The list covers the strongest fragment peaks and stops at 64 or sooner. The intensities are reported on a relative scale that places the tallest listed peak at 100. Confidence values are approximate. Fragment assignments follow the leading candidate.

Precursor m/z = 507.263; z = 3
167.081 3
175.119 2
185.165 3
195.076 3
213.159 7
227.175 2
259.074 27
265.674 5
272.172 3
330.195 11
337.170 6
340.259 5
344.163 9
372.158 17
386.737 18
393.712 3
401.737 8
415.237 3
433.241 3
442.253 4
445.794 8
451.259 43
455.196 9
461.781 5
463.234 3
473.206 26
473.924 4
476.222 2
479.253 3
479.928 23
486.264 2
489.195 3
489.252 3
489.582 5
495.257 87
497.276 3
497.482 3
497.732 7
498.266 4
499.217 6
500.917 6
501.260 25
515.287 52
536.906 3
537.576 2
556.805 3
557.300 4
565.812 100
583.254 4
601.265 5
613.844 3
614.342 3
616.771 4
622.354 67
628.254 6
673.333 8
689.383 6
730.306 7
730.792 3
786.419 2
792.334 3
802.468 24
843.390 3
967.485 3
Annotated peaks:
175.119	y1 +R
265.674	y4^2 +NLK
330.195	y5^2 +E
386.737	y6^2 +L
451.259	y7^2 +E
515.287	y8^2 +Q
565.812	y9^2 +T
622.354	y10^2 +L
415.237	y10^3
673.333	b11^2
442.253	y7-H2O^2
556.805	y9-H2O^2
557.300	y9-NH3^2
613.844	y10-NH3^2
259.074	b2-H2O
372.158	b3-H2O
473.206	b4-H2O
601.265	b5-H2O
730.306	b6-H2O
843.390	b7-H2O
501.260	precursor-H2O^3
614.342	y10-NH3^2 M+1
Rank 1: EM[Oxidation]LTQELENLKR
Confidence: 99%
Other contenders: none
Chemical formula: C63H110N18O23S; Calculated mass: 1518.7712 Da; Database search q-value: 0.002; From protein: Pericentrin (Pcnt, P48725); Protein positions: 761-772; Protein's organism: Mus musculus; Observed mass: 1518.767 Da

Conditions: The sample was obtained from Mus musculus. Conditions of this sample: strain: mouse embryonic stem cells; material: nuclear extract; treatment: DSSO cross-linking; extract: anti-ARID1A immunoprecipitation, high-pH reversed-phase fractionated. Protein digestion was performed with trypsin. The spectra come from Orbitrap Fusion Lumos, and fragmentation was by CID.